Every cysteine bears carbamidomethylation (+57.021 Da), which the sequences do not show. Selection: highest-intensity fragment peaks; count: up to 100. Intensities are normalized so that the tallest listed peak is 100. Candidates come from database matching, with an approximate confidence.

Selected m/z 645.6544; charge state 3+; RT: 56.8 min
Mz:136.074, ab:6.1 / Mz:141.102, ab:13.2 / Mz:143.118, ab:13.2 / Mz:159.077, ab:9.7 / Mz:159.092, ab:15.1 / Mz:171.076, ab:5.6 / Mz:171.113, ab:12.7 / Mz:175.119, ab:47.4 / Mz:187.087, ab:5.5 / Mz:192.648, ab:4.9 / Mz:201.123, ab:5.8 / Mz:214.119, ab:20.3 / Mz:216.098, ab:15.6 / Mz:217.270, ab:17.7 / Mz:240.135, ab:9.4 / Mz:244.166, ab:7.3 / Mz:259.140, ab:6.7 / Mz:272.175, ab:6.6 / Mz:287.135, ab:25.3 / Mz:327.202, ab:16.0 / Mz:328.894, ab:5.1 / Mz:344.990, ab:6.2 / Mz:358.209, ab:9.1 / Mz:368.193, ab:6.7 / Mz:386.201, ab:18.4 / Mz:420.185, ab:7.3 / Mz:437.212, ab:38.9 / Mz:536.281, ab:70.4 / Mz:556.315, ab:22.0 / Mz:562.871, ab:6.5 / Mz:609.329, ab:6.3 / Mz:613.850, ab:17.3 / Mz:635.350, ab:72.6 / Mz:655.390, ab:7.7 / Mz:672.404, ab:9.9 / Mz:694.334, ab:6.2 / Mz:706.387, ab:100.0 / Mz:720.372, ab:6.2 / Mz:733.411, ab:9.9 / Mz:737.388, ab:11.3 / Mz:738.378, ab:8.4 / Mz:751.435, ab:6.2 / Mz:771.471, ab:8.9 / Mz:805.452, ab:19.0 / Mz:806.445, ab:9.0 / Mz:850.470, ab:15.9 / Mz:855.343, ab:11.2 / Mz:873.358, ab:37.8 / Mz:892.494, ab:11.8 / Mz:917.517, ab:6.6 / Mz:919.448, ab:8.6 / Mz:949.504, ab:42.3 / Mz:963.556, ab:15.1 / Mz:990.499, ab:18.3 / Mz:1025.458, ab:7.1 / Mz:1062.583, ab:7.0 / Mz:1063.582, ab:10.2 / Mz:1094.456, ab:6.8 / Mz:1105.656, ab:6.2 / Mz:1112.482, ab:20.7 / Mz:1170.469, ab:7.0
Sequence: TGGAVGEDGELGSVAVVFDR 99%
Mods: none
Precursor error: +1.7 ppm
Explained intensity: 62%
Bond coverage: 13 of 19
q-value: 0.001
Protein match: Uncharacterized protein (CAUS1442_LOCUS610, A0A7R9WMW6)
Precursor neutral mass: 1933.941 Da
Order not shown by the fragments: T1-G2, G6-E10, F18-D19
Matched peaks:
175.119  y1
437.212  y3
536.281  y4
635.350  y5
706.387  y6
805.452  y7
892.494  y8
949.504  y9
1062.583  y10
159.077  b2
216.098  b3
287.135  b4
386.201  b5
873.358  b10
420.185  y3-NH3
368.193  b5-H2O
855.343  b10-H2O
1025.458  b12-H2O
1112.482  b13-H2O
259.140  a4
358.209  a5
143.118  internal AV-CO
171.113  internal AV

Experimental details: The material is from Craspedostauros australis. Recorded for this sample: material: frustule (cell wall) extract. Proteolysis was carried out with trypsin. MS/MS acquired on Q Exactive HF.